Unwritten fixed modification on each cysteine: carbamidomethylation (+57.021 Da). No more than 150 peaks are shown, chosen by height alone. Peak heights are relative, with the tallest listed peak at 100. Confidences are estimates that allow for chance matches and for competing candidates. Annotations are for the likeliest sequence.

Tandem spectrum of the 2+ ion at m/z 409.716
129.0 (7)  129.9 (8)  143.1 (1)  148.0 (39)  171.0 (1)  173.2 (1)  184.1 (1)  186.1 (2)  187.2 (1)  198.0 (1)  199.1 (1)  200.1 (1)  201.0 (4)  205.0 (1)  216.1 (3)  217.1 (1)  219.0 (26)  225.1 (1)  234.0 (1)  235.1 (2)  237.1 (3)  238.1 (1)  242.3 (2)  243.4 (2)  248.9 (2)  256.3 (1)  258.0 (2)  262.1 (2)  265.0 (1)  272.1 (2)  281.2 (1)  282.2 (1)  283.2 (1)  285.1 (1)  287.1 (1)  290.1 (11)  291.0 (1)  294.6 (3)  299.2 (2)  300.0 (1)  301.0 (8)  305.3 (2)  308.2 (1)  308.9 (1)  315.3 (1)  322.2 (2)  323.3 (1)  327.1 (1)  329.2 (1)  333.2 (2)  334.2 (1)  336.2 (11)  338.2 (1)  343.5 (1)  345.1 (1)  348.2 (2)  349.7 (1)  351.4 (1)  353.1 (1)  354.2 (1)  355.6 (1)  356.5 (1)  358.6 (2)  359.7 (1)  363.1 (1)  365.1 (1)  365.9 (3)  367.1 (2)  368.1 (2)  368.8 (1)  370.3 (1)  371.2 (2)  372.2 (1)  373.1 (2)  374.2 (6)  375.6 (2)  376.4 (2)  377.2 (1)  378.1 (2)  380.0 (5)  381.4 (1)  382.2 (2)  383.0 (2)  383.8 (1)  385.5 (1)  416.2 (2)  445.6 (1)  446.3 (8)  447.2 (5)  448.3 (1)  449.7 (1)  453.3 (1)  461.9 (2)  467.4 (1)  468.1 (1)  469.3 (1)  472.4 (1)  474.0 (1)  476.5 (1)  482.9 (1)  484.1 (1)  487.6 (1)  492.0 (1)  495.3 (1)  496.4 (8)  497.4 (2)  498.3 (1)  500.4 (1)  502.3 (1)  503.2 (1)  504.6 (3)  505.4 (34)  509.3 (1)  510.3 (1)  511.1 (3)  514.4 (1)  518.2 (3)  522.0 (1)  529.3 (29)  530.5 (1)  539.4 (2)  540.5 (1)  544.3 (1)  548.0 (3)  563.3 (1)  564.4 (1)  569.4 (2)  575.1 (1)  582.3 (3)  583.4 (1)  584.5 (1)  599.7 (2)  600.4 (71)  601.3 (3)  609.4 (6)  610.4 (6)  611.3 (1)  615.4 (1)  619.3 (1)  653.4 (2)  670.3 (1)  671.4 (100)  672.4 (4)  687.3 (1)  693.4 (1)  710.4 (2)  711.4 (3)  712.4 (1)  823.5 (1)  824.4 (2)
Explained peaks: 671.4 b7, 600.4 b6, 148.0 y1, 529.3 b5, 219.0 y2, 336.2 b7++, 290.1 y3, 129.9 y1-H2O, 201.0 y2-H2O, 511.1 b5-H2O, 518.2 y5, 582.3 b6-H2O, 416.2 b4, 583.4 b6-H2O 13C
Leading candidate: KATDIAAE
Reliability: very high
Formula: C34H59N9O14
Protein match: Probable pyruvate decarboxylase Pdc101 (pdc101, Q92345)
Species: Schizosaccharomyces pombe
Precursor neutral mass: 817.417 Da
Order not fixed by the main ion series: K1-T3

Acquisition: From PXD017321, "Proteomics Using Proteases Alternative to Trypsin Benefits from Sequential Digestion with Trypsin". Sample from Schizosaccharomyces pombe OY26. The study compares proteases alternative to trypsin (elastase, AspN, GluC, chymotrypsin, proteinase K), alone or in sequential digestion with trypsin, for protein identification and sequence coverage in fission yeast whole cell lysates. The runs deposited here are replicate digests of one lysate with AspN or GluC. Sample details: strain: oy26; material: whole cell lysate; extract: in-gel digest with GluC. Protease used: Glu-C. Fragmentation by CID; spectra measured on LTQ Orbitrap Elite. The fragment scans are low resolution (about ±0.5 m/z).